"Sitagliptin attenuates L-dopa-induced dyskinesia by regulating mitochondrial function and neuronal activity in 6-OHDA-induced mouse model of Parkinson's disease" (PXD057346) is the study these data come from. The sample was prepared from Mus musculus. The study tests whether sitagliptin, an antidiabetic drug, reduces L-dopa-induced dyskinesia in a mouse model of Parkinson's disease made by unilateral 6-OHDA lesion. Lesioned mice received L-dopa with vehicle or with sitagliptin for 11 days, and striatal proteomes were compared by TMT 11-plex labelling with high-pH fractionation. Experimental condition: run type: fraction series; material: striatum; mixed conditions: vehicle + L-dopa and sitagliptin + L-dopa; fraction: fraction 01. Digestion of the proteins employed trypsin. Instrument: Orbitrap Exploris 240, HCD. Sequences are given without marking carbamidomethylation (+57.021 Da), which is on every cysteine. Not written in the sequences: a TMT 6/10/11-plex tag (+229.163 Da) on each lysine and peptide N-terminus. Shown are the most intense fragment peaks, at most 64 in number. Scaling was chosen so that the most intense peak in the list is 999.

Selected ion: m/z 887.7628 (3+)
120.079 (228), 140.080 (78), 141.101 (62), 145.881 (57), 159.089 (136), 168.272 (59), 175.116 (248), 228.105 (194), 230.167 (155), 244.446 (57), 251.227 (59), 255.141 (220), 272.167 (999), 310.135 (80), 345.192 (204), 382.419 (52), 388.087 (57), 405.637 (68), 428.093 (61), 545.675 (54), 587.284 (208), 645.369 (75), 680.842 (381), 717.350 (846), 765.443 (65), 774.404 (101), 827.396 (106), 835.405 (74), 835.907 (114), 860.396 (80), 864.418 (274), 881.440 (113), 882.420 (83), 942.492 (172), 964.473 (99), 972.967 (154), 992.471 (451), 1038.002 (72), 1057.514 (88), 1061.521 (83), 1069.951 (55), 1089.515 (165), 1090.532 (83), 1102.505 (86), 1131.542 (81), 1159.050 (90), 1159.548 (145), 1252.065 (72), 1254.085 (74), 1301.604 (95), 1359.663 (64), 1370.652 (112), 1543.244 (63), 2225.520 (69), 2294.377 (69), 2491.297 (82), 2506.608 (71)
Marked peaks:
- 272.17: y2
- 717.35: b5
- 992.47: b7
- 680.84: y10(2+)
- 864.42: b6
- 175.12: y1
- 120.08: Imm-F
- 255.14: y2-17
- 587.28: y4
- 345.19: b1
- 942.49: y7
- 1089.52: b8
- 230.17: intact tag
- 972.97: y15(2+)
- 1159.55: y19(2+) isotope
- 159.09: Imm-W
- 835.91: y13(2+) isotope
- 964.47: b15-18(2+)
- 1301.60: b10
- 1159.05: y19(2+)
- 1057.51: y8
- 1102.51: y18(2+)
- 860.40: b13(2+)
- 310.14: int PPD
- 835.41: y13(2+)
- 1038.00: b16(2+)
Proposed sequence: DLGSDFQPPDFRDLLEWEPR - 99%
Formula: C118[13C]4H178N29[15N]O37
Theoretical neutral mass: 2660.3074 Da
Matched intensity: 71%
Species: Mus musculus